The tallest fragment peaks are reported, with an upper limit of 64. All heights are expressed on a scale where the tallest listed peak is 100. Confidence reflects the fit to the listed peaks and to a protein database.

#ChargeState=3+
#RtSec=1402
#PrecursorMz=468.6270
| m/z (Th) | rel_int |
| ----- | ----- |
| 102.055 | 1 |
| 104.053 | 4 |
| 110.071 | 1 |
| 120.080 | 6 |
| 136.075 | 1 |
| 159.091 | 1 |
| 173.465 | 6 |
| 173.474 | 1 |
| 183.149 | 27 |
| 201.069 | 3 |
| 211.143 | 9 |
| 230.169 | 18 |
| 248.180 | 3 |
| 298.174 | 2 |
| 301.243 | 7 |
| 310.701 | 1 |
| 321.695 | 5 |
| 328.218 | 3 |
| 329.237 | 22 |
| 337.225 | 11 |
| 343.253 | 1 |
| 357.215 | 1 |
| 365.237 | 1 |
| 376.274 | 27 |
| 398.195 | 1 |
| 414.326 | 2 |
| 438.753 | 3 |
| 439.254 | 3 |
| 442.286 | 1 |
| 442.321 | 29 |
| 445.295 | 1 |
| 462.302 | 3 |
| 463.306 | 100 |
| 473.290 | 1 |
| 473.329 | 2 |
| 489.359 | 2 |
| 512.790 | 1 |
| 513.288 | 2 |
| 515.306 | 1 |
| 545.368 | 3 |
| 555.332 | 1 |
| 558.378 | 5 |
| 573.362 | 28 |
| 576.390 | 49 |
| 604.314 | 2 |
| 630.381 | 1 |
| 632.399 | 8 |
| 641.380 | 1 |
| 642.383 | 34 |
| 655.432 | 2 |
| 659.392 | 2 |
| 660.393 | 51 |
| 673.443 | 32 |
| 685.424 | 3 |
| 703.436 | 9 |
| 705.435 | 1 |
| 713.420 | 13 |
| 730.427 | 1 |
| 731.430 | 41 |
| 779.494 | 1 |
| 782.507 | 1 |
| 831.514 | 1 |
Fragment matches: y(2) 463.306, b(4) 660.393, y(3) 576.390, b(5) 731.430, b(4)-H2O 642.383, y(4) 673.443, b(2) 442.321, b(3) 573.362, PL-CO internal 183.149, y(1) 376.274, b(1) 329.237, intact tag 230.169, b(5)-H2O 713.420, y(4)²⁺ 337.225, PL internal 211.143, a(5) 703.436, a(4) 632.399, a(1) 301.243, y(3)-H2O 558.378, imm(M) 104.053, y(4)-H2O²⁺ 328.218, a(3) 545.368, a(2) 414.326, PLS internal 298.174, y(4)-H2O 655.432, y(6) 831.514, y(2)-H2O 445.295
Shortlist:
- [+229.1629]-VIMSAPLSK[+229.1629]	confident, 99%
Modifications: a TMT 6/10/11-plex tag on the N-terminus and a TMT 6/10/11-plex tag on K9; Theoretical neutral mass: 1402.8624 Da; Error: -2.3 ppm; Explained intensity: 88%; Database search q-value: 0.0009; Taxon: Chaetomium thermophilum

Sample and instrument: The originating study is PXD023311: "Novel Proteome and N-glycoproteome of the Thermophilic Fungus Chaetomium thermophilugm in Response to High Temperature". The sample originates from Thermochaetoides thermophila. Conditions of this sample: strain: CGMCC 3.17990; material: mycelium; medium: CCM medium; time: 3 days growth; temperature: 30, 50 and 55 °C mixed in one TMT set; fraction: 11. The peptides come from proteins digested with trypsin. Instrument: Q Exactive Plus; fragmentation: HCD.